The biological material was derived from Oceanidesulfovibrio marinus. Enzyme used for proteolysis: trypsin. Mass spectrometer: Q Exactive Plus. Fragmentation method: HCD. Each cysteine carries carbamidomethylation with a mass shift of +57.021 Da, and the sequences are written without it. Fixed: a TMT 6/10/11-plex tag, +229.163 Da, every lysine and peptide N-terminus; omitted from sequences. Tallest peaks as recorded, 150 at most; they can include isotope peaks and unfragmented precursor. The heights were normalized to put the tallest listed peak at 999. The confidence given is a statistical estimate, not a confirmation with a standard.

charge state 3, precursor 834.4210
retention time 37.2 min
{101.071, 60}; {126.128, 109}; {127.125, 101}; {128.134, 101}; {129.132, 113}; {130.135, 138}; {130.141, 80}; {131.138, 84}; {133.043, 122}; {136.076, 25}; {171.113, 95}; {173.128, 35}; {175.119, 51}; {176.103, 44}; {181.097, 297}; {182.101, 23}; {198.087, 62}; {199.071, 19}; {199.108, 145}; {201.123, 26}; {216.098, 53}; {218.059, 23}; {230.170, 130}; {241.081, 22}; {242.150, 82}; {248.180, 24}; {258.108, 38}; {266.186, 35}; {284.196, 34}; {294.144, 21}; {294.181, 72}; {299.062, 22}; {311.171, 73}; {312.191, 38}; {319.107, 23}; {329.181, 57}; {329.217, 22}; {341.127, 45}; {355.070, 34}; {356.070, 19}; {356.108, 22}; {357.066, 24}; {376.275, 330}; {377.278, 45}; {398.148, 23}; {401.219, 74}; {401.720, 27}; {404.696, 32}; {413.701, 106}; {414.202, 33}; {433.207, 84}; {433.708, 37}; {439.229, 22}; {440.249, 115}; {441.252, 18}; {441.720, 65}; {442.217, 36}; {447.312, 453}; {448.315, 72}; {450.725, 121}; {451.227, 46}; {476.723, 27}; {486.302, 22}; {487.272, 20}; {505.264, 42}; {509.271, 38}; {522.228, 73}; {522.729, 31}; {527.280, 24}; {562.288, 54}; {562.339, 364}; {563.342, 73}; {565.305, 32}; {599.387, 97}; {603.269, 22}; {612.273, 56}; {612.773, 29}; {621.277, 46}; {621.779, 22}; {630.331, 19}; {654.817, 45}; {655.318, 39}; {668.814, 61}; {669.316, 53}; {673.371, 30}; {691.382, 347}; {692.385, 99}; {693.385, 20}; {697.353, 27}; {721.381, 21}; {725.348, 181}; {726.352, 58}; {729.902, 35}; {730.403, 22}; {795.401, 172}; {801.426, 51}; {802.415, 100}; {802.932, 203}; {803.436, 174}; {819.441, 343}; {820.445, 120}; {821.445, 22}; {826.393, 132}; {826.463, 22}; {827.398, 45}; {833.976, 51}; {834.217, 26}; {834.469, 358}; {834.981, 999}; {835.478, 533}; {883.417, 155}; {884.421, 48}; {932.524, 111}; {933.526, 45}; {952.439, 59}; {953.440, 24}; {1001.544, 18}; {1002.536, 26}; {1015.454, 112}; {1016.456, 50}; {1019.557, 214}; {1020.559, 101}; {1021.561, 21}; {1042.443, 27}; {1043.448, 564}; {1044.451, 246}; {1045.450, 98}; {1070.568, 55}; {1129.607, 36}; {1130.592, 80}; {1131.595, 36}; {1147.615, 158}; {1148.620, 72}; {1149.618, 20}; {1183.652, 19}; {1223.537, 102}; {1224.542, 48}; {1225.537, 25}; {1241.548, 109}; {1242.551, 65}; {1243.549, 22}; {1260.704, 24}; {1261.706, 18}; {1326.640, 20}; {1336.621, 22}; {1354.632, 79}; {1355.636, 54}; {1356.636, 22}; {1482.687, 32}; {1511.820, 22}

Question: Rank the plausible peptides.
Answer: SGMGYTGCPTIQSLQEDAK [99%]

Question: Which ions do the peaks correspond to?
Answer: 376.275 is y1; 447.312 is y2; 562.339 is y3; 691.382 is y4; 819.441 is y5; 932.524 is y6; 1019.557 is y7; 1147.615 is y8; 1260.704 is y9; 729.902 is y11²⁺; 505.264 is b3; 562.288 is b4; 725.348 is b5; 826.393 is b6; 883.417 is b7; 1043.448 is b8; 1241.548 is b10; 1354.632 is b11; 1482.687 is b12; 673.371 is y4-H2O; 801.426 is y5-H2O; 802.415 is y5-NH3; 401.219 is y5-H2O²⁺; 1001.544 is y7-H2O; 1002.536 is y7-NH3; 1129.607 is y8-H2O; 1130.592 is y8-NH3; 565.305 is y8-H2O²⁺; 1223.537 is b10-H2O; 1336.621 is b11-H2O; 697.353 is a5; 1015.454 is a8; 1326.640 is a11; 171.113 is int PT-CO; 173.128 is int SL-CO; 181.097 is int PT-H2O; 198.087 is int QS-H2O; 199.108 is int PT; 201.123 is int SL; 216.098 is int QS; 218.059 is int GC; 242.150 is int IQ; 258.108 is int QE; 294.181 is int PTI-H2O; 311.171 is int IQS-H2O; 312.191 is int PTI; 319.107 is int TGC; 329.181 is int IQS; 440.249 is int PTIQ; 527.280 is int PTIQS; 101.071 is imm Q; 133.043 is imm C(cam); 136.076 is imm Y; 230.170 is intact tag; 126.128 is reporter; 127.125 is reporter; 128.134 is reporter; 129.132 is reporter; 130.135 is reporter; 130.141 is reporter; 131.138 is reporter; 182.101 is int PT-H2O iso1; 377.278 is y1 iso1; 401.720 is y5-H2O²⁺ iso1; 441.252 is int PTIQ iso1; 448.315 is y2 iso1; 563.342 is y3 iso1; 692.385 is y4 iso1; 693.385 is y4 iso2; 726.352 is b5 iso1; 730.403 is y11²⁺ iso1; 820.445 is y5 iso1; 821.445 is y5 iso2; 827.398 is b6 iso1; 884.421 is b7 iso1; 933.526 is y6 iso1; 1016.456 is a8 iso1; 1020.559 is y7 iso1; 1021.561 is y7 iso2; 1044.451 is b8 iso1; 1045.450 is b8 iso2; 1131.595 is y8-NH3 iso1; 1148.620 is y8 iso1; 1149.618 is y8 iso2; 1224.542 is b10-H2O iso1; 1225.537 is b10-H2O iso2; 1242.551 is b10 iso1; 1243.549 is b10 iso2; 1261.706 is y9 iso1; 1355.636 is b11 iso1; 1356.636 is b11 iso2
Probably mixed in: QEIIQNDLPLTR/2 at m/z 834.98, with 175.119 is y1; 486.302 is y4; 487.272 is b2; 599.387 is y5; 1070.568 is b7; 1183.652 is b8